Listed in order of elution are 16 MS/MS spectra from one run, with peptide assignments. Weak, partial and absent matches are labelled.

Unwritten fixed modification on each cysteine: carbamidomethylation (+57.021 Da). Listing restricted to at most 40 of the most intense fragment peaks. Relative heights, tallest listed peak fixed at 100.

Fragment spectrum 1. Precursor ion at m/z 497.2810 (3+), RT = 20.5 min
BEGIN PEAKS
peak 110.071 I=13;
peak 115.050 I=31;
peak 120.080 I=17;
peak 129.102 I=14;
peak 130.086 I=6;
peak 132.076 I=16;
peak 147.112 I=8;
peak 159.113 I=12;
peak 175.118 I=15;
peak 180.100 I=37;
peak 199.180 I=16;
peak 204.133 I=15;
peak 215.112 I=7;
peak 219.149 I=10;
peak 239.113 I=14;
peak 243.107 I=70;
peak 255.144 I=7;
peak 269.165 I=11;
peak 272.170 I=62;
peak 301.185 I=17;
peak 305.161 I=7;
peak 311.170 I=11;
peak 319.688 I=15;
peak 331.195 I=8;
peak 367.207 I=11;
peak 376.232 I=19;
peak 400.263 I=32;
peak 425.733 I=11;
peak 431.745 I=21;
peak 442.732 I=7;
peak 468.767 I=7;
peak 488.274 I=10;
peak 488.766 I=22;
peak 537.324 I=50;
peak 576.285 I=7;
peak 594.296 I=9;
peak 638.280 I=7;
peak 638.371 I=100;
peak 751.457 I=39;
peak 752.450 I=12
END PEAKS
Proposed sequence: NFTVDDLLVRIGK, speculative
Labelled peaks: {"y1": 147.11, "y2": 204.13, "y3^2+": 159.11, "y1-H2O": 129.10, "y1-NH3": 130.09, "immonium F": 120.08}

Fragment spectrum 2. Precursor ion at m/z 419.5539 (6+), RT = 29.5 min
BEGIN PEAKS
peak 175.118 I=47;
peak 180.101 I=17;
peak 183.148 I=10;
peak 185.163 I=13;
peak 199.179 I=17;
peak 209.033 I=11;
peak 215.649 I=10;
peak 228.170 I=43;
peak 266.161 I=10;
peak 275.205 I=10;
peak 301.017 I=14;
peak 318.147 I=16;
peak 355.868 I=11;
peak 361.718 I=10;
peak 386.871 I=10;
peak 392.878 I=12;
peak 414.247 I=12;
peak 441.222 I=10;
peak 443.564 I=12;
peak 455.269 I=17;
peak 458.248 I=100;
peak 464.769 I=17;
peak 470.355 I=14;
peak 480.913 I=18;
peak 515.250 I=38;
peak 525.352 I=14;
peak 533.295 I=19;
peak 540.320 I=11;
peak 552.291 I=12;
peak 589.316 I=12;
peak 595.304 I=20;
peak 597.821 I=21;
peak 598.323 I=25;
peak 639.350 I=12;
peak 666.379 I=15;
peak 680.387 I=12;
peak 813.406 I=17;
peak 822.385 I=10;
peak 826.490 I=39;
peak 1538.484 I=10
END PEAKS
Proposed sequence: no peptide assigned

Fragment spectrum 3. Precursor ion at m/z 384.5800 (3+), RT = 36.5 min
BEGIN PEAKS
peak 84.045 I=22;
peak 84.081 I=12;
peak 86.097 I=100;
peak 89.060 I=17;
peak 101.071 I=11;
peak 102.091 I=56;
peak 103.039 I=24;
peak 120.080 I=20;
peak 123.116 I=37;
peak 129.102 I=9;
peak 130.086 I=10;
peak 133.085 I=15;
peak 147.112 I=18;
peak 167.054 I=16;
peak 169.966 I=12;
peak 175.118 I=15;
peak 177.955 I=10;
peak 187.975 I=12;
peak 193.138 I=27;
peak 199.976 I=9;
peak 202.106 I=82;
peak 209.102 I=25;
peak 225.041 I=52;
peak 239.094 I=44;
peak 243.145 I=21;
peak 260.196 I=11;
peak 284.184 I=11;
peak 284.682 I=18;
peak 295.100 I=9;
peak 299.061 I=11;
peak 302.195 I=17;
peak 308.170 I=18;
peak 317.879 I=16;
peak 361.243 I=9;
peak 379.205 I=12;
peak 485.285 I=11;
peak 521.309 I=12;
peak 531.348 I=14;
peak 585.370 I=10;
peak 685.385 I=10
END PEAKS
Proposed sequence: not identified

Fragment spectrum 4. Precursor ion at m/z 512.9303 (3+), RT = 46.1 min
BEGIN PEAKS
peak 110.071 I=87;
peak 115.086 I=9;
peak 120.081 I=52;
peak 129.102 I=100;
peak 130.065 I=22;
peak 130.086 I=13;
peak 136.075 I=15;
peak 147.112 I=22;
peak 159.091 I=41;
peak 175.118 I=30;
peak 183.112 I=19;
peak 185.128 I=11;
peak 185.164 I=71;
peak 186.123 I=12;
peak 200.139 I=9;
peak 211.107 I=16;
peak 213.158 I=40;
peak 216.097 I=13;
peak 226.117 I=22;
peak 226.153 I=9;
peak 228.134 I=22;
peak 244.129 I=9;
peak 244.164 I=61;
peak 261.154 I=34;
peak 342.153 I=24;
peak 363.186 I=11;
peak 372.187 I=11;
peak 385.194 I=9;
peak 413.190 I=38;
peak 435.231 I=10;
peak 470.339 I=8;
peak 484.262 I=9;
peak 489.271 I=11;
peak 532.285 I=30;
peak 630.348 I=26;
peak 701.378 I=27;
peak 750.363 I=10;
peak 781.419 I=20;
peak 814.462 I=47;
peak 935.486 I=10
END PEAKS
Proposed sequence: LNTSWGKNFVENK, good
Modified residues: none | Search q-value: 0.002
Labelled peaks: {"y1": 147.11, "y2": 261.15, "y4": 489.27, "y8": 935.49, "b2": 228.13, "y1-H2O": 129.10, "y1-NH3": 130.09, "y2-NH3": 244.13, "y3-H2O": 372.19, "b2-NH3": 211.11, "a2": 200.14, "immonium F": 120.08, "immonium W": 159.09}
Apparently also in the isolation window: VILAGPLTDK, charge 2, m/z 513.81; its peaks: b2 213.16, y3 363.19, y6 630.35, y7 701.38, y8 814.46

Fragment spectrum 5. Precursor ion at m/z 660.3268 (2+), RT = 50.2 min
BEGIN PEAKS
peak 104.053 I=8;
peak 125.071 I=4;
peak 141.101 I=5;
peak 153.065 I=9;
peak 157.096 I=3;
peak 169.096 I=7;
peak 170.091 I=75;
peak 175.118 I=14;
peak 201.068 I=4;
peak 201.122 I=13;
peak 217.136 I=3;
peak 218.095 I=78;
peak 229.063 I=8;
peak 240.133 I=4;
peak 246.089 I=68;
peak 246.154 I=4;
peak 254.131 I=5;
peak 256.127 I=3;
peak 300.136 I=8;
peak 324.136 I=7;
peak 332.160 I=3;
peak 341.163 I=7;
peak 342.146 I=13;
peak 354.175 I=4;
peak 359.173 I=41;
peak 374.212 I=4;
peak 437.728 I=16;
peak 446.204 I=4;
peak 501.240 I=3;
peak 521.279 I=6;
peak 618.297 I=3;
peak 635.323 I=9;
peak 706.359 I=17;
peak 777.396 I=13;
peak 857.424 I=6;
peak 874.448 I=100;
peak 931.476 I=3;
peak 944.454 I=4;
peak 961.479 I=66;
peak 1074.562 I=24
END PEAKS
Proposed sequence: NMLSPAANFQAR, good
Modified residues: none
Labelled peaks: {"y1": 175.12, "y2": 246.15, "y3": 374.21, "y4": 521.28, "y5": 635.32, "y6": 706.36, "y7": 777.40, "y8": 874.45, "y8^2+": 437.73, "y9": 961.48, "y10": 1074.56, "b2": 246.09, "b3": 359.17, "b4": 446.20, "y5-NH3": 618.30, "y8-NH3": 857.42, "y9-NH3": 944.45, "b2-NH3": 229.06, "b3-H2O": 341.16, "b3-NH3": 342.15, "a2": 218.10, "int PA-CO": 141.10, "int PA": 169.10, "int LS": 201.12, "int PAA": 240.13, "int SPA": 256.13, "int MLS": 332.16, "int PAAN": 354.18, "int PAANF": 501.24, "immonium M": 104.05}

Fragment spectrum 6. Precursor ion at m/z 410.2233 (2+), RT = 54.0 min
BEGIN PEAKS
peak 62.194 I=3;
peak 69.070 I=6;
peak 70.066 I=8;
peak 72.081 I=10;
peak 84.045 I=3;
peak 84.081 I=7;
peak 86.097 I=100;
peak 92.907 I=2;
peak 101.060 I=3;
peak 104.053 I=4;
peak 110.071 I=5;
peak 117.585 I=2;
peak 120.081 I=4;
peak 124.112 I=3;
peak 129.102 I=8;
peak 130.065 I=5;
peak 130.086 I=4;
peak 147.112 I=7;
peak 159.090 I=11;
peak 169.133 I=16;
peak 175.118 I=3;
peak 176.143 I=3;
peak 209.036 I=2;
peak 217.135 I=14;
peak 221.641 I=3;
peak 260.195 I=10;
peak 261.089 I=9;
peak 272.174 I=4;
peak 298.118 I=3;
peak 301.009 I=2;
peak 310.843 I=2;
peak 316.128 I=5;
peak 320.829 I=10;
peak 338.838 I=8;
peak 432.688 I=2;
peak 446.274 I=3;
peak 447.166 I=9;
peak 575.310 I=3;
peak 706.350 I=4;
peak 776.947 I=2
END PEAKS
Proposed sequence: unidentified

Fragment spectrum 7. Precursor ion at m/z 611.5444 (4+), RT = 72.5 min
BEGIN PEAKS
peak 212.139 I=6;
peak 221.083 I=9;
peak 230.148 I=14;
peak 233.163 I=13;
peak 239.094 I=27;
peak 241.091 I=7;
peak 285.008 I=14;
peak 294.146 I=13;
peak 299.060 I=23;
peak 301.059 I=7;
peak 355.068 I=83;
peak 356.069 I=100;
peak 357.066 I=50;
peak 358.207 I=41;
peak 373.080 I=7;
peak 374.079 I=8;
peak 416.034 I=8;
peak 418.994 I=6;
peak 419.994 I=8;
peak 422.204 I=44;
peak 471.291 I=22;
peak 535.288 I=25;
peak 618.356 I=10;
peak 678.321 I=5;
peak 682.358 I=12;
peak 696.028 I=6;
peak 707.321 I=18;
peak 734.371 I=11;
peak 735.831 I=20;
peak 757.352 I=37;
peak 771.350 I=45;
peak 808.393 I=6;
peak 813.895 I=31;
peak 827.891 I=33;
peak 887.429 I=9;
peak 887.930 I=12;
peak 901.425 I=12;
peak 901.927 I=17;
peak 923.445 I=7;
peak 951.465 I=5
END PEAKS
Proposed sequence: not identified

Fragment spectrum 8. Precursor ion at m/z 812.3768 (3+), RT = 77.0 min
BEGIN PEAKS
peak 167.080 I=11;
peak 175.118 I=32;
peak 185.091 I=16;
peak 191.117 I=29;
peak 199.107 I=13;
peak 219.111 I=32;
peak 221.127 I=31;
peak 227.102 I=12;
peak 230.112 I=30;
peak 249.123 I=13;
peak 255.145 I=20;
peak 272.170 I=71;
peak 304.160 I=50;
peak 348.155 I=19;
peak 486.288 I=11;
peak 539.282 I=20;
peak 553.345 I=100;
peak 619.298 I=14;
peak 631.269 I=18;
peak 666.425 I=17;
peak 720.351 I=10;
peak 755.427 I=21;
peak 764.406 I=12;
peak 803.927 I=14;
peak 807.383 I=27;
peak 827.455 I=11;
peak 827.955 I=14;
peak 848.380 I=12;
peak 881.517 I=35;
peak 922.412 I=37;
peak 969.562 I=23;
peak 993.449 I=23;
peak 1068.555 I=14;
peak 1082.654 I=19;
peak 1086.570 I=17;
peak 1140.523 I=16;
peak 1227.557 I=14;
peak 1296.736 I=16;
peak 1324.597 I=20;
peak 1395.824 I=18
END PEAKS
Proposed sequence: no confident match

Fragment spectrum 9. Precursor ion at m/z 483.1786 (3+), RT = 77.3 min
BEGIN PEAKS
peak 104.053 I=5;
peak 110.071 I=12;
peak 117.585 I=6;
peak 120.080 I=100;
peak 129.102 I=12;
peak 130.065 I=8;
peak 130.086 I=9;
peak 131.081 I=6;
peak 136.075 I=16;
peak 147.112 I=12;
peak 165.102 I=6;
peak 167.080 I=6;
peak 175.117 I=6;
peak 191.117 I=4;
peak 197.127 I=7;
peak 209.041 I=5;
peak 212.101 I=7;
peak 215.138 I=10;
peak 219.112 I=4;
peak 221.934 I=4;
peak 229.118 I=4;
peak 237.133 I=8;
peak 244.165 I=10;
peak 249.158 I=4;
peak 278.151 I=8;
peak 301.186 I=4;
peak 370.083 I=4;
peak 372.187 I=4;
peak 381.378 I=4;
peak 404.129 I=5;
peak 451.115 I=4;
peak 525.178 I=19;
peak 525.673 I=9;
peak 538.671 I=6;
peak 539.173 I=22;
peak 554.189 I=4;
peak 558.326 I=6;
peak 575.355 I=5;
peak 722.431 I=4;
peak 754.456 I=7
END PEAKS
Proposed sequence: no reliable match

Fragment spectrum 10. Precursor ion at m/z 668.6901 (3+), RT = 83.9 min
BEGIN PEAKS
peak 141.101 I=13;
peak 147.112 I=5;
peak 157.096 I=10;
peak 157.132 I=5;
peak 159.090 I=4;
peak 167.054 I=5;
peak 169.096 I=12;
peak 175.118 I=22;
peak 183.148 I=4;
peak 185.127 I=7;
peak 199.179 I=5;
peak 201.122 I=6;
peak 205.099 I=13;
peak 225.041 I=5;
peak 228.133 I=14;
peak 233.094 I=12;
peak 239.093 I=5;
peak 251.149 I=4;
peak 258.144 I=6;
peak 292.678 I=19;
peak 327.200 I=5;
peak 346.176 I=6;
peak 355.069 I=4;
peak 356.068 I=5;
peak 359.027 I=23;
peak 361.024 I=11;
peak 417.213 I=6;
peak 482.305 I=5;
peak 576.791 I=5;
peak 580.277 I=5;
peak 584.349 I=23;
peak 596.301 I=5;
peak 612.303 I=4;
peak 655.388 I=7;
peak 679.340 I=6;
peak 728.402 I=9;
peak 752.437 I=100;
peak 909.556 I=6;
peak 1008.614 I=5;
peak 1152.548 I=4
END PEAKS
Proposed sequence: GIGAAWTNVERHGRVPQR, tentative
Labelled peaks: {"y1": 175.12, "y5": 655.39, "b3": 228.13, "immonium W": 159.09}

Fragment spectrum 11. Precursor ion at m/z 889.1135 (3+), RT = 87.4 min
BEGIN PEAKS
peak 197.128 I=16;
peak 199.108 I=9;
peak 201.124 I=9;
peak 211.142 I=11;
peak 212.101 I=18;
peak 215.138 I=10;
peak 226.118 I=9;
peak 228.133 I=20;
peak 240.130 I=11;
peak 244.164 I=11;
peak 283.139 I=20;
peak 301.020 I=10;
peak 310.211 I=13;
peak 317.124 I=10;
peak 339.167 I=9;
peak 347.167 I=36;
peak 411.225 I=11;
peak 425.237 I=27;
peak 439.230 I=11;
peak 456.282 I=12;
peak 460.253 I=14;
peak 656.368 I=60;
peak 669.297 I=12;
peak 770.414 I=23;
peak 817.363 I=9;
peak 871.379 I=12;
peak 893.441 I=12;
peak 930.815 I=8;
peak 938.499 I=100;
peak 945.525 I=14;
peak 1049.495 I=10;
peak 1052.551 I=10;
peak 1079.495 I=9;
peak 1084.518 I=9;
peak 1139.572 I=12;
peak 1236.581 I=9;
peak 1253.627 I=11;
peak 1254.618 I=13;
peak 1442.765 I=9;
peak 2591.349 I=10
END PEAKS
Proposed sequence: unknown
Part of the spectrum fits: AVGVNMNMAPVLDVNSNPANPVIGDR, charge 3, m/z 888.78; its peaks: b3 228.13, y3 347.17, y4 460.25, y6 656.37, y7 770.41, y9 938.50, y10 1052.55, y12 1253.63

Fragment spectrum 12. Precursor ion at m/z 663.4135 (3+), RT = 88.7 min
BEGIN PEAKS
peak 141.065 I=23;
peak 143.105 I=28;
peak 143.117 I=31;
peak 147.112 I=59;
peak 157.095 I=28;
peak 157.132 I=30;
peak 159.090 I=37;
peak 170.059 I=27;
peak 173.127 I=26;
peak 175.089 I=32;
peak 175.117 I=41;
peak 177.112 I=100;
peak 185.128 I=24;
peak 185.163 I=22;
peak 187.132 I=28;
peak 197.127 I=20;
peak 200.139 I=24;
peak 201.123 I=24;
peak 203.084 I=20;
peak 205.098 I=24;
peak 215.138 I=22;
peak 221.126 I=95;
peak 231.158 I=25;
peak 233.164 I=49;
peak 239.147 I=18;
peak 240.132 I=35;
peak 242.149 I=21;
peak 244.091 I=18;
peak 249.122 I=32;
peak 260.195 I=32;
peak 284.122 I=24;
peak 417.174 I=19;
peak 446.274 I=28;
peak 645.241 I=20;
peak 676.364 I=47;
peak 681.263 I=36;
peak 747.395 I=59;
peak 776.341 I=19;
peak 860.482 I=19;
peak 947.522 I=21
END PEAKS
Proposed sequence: no confident match
Part of the spectrum fits: TFGCGSAIASSSLATEWLK, charge 3, m/z 662.66; its peaks: y1 147.11, b2 249.12, y2 260.20, y3 446.27, y5 676.36, b7 681.26, y7 860.48, y8 947.52

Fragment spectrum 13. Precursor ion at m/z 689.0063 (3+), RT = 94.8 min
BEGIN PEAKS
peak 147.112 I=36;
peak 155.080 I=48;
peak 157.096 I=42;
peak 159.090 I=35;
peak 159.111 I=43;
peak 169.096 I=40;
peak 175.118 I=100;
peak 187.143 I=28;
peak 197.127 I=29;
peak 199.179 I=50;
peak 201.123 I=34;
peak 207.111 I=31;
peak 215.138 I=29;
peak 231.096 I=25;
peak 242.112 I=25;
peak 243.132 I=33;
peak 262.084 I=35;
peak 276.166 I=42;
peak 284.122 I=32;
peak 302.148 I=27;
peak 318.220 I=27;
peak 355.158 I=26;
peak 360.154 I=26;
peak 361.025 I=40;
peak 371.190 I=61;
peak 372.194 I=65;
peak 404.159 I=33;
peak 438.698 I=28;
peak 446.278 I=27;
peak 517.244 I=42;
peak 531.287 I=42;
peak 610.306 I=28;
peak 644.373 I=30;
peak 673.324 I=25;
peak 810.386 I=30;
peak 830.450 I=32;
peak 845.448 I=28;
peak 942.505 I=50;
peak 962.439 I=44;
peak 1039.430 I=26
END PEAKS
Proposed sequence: TCAAIFETAASPADALAAWK, good
Modified residues: only the fixed ones | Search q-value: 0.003
Labelled peaks: {"y1": 147.11, "y8": 845.45, "y9": 942.51, "b2": 262.08, "b4": 404.16, "b5": 517.24, "immonium W": 159.09}

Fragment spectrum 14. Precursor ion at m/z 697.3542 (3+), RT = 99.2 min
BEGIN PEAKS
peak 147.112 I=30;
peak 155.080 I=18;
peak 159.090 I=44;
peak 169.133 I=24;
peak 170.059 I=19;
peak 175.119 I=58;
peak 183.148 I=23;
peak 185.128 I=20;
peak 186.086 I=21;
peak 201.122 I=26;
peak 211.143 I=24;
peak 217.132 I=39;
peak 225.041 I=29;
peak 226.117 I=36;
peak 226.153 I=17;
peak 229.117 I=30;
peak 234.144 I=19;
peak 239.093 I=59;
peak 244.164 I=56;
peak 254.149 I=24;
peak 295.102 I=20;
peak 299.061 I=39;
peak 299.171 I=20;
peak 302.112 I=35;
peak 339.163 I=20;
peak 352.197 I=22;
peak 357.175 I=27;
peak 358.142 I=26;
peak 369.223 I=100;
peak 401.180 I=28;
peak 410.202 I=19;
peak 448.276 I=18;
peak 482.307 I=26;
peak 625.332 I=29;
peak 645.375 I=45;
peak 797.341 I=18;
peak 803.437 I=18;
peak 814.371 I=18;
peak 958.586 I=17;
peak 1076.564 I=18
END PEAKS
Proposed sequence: no peptide assigned

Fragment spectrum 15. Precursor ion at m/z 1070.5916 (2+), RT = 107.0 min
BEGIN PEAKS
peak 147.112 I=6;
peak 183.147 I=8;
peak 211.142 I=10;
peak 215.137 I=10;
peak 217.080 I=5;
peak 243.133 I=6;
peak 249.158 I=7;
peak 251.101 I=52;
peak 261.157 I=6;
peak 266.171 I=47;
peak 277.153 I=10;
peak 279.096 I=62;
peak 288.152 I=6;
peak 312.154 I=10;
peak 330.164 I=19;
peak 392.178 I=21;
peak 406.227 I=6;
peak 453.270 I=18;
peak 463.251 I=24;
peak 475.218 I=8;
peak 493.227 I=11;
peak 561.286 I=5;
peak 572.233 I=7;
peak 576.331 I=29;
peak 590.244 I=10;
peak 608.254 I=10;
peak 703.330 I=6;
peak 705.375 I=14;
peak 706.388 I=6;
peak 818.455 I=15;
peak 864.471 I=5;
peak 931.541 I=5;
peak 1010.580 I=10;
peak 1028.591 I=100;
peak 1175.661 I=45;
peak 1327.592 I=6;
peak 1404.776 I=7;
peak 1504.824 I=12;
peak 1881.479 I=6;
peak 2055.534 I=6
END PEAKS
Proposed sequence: not identified

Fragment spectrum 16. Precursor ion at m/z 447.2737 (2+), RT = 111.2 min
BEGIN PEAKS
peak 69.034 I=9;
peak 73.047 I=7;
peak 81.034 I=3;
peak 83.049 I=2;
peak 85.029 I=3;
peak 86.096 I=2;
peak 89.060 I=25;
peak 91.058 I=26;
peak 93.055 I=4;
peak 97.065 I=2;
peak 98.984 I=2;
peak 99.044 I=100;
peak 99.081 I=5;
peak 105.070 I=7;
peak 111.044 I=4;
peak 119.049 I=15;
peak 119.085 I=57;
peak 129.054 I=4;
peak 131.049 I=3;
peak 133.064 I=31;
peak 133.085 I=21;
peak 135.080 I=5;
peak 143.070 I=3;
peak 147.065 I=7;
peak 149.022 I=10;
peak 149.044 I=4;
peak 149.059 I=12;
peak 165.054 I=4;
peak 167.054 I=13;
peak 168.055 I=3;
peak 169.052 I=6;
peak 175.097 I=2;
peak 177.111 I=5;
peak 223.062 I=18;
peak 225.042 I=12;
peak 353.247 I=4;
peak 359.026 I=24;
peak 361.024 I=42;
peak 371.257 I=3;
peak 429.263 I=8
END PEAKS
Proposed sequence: HGRAALIR, tentative
Labelled peaks: {"immonium L/I": 86.10}

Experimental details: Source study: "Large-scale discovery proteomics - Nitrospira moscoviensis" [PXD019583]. Species of origin: Nitrospira moscoviensis. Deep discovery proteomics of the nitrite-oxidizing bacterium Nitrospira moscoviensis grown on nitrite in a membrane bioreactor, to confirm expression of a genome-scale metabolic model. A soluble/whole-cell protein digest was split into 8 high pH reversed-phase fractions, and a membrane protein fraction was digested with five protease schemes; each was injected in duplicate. The sample: run type: fraction series; strain: M-1; genome: NZ_CP011801.1; material: cells; medium: NOB mineral salts medium with nitrite; setting: membrane bioreactor, steady state; extract: soluble protein fraction, high pH reversed-phase fractionated; fraction: high pH fraction 6. Enzyme: trypsin. Instrument: Q Exactive.